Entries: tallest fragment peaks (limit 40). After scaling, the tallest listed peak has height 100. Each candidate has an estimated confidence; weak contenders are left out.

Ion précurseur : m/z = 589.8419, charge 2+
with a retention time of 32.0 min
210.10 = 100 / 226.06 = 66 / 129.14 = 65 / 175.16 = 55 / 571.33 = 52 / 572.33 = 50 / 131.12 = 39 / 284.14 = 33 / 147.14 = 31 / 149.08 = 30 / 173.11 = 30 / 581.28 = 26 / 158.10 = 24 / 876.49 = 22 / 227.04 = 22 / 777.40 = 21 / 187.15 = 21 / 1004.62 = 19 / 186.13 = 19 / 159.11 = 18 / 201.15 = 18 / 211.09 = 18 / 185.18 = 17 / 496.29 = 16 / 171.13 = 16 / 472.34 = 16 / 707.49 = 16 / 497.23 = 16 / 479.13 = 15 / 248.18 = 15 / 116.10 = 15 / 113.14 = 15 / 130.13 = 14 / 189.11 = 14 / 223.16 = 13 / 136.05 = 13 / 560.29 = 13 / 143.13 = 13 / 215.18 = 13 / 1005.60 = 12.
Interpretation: SIRDFSLGKR (firm)
Mods: none
Formula: C51H87N17O15
Calculated mass: 1177.6568 Da
Precursor mass error: +10.6 ppm
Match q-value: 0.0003
Source protein: Uncharacterized protein (Tb10.26.0630, Q389K6)
Neutral mass: 1177.669 Da
Order not shown by the fragments: S1-I2, R3-D4, S6-G8
Marked peaks: 158.10 = y1-NH3; 173.11 = a2; 175.16 = y1; 201.15 = b2; 472.34 = b4; 560.29 = y5; 707.49 = y6; 876.49 = b8; 1004.62 = b9; 1005.60 = b9 isotope

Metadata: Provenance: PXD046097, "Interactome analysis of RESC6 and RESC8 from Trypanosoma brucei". Organism: Trypanosoma brucei. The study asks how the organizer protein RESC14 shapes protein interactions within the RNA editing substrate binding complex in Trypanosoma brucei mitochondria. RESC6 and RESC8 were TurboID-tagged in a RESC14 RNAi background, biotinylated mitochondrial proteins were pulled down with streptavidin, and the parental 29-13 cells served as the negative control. Recorded for this sample: strain: procyclic form 29-13; material: mitochondrial extract; extract: streptavidin pulldown of biotinylated proteins; genotype: RESC6-TurboID, RESC14 RNAi. The peptides result from digestion with trypsin. MS2 spectra: HCD, acquired on Orbitrap Fusion Lumos. Fragment masses are of low resolution, good to about 0.5 m/z.